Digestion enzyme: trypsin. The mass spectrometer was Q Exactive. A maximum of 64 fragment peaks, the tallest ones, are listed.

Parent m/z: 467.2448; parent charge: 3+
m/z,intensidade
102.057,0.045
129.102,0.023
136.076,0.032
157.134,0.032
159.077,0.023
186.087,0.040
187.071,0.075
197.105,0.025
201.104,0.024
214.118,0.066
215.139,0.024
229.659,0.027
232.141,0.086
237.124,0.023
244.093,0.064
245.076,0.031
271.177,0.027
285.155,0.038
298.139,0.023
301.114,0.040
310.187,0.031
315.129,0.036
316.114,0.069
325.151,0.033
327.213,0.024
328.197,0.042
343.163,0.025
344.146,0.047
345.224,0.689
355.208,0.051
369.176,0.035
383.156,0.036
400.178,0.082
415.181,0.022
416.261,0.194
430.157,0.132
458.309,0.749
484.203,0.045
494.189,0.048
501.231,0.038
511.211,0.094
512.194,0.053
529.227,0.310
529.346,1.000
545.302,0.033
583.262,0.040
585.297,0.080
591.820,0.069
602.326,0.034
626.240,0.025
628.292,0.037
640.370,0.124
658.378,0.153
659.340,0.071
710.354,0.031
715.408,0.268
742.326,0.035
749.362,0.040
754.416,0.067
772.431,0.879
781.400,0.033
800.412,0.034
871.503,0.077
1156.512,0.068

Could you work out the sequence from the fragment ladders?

Since the precursor at m/z 467.2448 has charge 3+, its neutral mass is 1398.713 Da.

y ladder, starting at 19.018 for water plus a proton, read from the C-terminus:
y 345.224: +326.206 = an unassigned stretch
y 458.309: +113.085 = L/I
y 529.346: +71.037 = A
y 658.378: +129.032 = E
y 715.408: +57.030 = G
y 772.431: +57.023 = G
y 871.503: +99.072 = V
Taking the last y ion from MH+ leaves 528.22 = an unassigned stretch

b ions read from the N-terminal end; the starting point is a proton (1.007):
b2 214.118: +213.111 = a gap that fits G + R, or N + V (order open)
b3 285.155: +71.037 = A
b4 400.178: +115.023 = D
b5 529.227: +129.049 = E
b6 628.292: +99.065 = V
b 742.326: +114.034 = tentatively N, or G + G

Together the steps give {213.111}ADEVGGEAL{326.206}, with each open stretch written as its mass. I and L are not distinguished.

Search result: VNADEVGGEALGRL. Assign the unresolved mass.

213.111 = VN (calculated 213.111)
326.206 = GRL (calculated 326.207)
Its calculated mass is 1398.710 Da, and the precursor gives 1398.713.

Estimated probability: 0.99
Interpreted peaks:
| m/z | ion |
|---|---|
| 345.224 | y(3) |
| 458.309 | y(4) |
| 229.659 | y(4)(2+) |
| 529.346 | y(5) |
| 658.378 | y(6) |
| 715.408 | y(7) |
| 772.431 | y(8) |
| 871.503 | y(9) |
| 214.118 | b(2) |
| 285.155 | b(3) |
| 400.178 | b(4) |
| 529.227 | b(5) |
| 628.292 | b(6) |
| 742.326 | b(8) |
| 271.177 | y(2)-17 |
| 327.213 | y(3)-18 |
| 328.197 | y(3)-17 |
| 640.370 | y(6)-18 |
| 754.416 | y(8)-18 |
| 585.297 | y(12)-17(2+) |
| 383.156 | b(4)-17 |
| 511.211 | b(5)-18 |
| 512.194 | b(5)-17 |
| 501.231 | a(5) |
| 159.077 | AD-28 internal |
| 186.087 | NA internal |
| 187.071 | AD internal |
| 244.093 | GGE internal |
| 245.076 | DE internal |
| 301.114 | NAD internal |
| 315.129 | GGEA internal |
| 316.114 | ADE internal |
| 343.163 | EVGG internal |
| 344.146 | DEV internal |
| 415.181 | ADEV internal |
| 430.157 | NADE internal |